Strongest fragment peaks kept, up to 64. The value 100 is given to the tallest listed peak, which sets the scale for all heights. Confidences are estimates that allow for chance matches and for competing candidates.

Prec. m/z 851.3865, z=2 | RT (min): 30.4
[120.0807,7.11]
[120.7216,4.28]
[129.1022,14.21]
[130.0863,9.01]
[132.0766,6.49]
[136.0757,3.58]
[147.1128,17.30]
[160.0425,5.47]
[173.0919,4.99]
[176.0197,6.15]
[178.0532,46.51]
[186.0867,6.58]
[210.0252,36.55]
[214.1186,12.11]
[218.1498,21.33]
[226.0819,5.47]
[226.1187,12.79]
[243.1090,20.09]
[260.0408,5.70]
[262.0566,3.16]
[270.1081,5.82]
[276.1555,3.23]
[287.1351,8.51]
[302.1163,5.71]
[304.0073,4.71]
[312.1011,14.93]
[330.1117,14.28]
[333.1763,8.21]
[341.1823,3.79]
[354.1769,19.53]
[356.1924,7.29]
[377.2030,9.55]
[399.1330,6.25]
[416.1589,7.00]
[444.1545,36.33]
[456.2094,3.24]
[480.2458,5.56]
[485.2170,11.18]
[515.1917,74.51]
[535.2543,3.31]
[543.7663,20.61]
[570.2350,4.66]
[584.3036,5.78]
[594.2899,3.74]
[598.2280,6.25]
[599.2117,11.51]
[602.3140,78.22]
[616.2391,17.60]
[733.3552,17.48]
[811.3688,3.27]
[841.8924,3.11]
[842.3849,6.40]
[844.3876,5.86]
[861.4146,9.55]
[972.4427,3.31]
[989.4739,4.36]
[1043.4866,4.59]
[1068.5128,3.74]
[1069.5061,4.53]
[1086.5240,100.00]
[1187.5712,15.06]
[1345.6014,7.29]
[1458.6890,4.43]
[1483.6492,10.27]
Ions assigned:
129.10 y1-H2O
130.09 y1-NH3
147.11 y1
173.09 AT internal
186.09 NA internal
214.12 VN internal
226.12 PQ internal
276.16 y2
287.14 NAT internal
302.12 a3
312.10 b3-H2O
330.11 b3
354.18 PQQ internal
377.20 y3
416.16 a4
444.15 b4
456.21 PQTE internal
485.22 PQQM internal
515.19 b5
535.25 y9-NH3(2+)
543.77 y9(2+)
584.30 y5-H2O
594.29 y10(2+)
598.23 b6-H2O
599.21 b6-NH3
602.31 y5
616.24 b6
733.36 y6
842.38 prec-H2O(2+)
844.39 y7-NH3
861.41 y7
972.44 y8-NH3
989.47 y8
1068.51 y9-H2O
1069.51 y9-NH3
1086.52 y9
1187.57 y10
Leading candidate: C[Pyro-carbamidomethyl]SVNATPQQMPQTEK (0.70)
Precursor neutral mass: 1700.758 Da

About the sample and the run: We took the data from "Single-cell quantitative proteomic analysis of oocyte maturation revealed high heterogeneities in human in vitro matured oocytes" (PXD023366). The biological material was derived from Homo sapiens. Single oocytes lysed in RapiGest, reduced with DTT, alkylated with iodoacetamide, digested with trypsin, desalted on StageTips; label-free LC-MS/MS on a Q Exactive HF. The sample: material: oocyte (single cell); time: metaphase II; treatment: in vitro maturation. Peptides were produced with trypsin as the protease. Tandem mass spectra were obtained on Q Exactive HF by means of HCD fragmentation.